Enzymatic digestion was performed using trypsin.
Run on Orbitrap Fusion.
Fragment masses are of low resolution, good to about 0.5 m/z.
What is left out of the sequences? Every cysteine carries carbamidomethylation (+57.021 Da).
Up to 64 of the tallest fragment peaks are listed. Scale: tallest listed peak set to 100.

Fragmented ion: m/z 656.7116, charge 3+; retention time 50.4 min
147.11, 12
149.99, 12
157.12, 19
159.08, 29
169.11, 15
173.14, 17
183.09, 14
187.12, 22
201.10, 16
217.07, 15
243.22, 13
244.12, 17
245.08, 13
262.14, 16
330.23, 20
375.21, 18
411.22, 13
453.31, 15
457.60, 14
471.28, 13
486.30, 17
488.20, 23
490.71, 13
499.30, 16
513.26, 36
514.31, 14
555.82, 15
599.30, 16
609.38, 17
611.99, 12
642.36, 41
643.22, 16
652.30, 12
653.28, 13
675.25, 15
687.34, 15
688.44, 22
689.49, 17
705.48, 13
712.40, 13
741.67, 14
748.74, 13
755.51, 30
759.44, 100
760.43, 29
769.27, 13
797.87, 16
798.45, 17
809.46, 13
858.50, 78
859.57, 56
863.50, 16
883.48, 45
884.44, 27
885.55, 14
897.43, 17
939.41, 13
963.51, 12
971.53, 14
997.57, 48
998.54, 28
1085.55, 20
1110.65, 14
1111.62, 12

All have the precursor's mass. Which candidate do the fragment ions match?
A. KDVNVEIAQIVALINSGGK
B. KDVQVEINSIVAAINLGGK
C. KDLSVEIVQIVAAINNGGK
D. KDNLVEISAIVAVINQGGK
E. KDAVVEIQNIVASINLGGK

Selected: E, KDAVVEIQNIVASINLGGK.

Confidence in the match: 0.99
Matched peaks:
759.44,y8+
858.50,y9+
997.57,b9+
883.48,b8+
642.36,b6+
513.26,b5+
755.51,b7+
760.43,y8+ isotope
998.54,b9+ isotope
884.44,b8+ isotope
488.20,y5+
688.44,y7+
187.12,y2-NH3+
1085.55,y11+
244.12,b2+
486.30,y10++
863.50,y17++
797.87,b15++
643.22,b6+ isotope
499.30,b9++
555.82,b10++
1110.65,b10+
514.31,b5+ isotope
971.53,y10+
471.28,y5-NH3+
147.11,y1+
1111.62,b10+ isotope